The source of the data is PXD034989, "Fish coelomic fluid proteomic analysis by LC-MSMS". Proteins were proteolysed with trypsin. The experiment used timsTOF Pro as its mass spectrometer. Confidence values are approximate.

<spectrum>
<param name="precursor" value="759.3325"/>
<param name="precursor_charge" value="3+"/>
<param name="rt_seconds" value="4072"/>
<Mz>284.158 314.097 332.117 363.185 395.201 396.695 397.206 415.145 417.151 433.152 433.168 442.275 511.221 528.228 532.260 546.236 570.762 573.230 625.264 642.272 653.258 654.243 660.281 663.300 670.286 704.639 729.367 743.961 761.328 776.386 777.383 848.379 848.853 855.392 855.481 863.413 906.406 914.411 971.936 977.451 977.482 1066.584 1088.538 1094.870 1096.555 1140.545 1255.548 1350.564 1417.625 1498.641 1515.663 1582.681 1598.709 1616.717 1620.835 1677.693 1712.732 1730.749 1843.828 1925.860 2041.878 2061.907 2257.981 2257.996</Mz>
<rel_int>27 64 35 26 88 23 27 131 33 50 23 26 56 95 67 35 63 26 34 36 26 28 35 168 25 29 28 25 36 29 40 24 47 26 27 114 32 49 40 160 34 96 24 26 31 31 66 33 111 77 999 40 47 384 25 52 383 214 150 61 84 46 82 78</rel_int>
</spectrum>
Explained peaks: 314.097 = b_3-H2O; 395.201 = y_3; 415.145 = b_4-H2O; 433.152 = b_4; 528.228 = b_5-H2O; 532.260 = y_4; 546.236 = b_5; 570.762 = y_9(2+); 642.272 = b_6-H2O; 653.258 = internal PYDYN; 660.281 = b_6; 663.300 = y_5; 761.328 = b_7; 776.386 = y_6; 863.413 = y_7; 977.451 = y_8; 1255.548 = y_10; 1498.641 = y_12-NH3; 1515.663 = y_12; 1598.709 = y_13-H2O; 1616.717 = y_13; 1712.732 = y_14-H2O; 1730.749 = y_14; 1843.828 = y_15; 2041.878 = y_17-H2O
Top candidate: DTDTLNTPYDYNSIMHYGR, 99%
Calculated monoisotopic mass: 2274.9852 Da
Precursor error: -4.2 ppm
Matched intensity: 70%
From protein: Metalloendopeptidase (LOC113064352, A0A6P6M2D4)
Position in protein: 210-228
Measured neutral mass: 2274.976 Da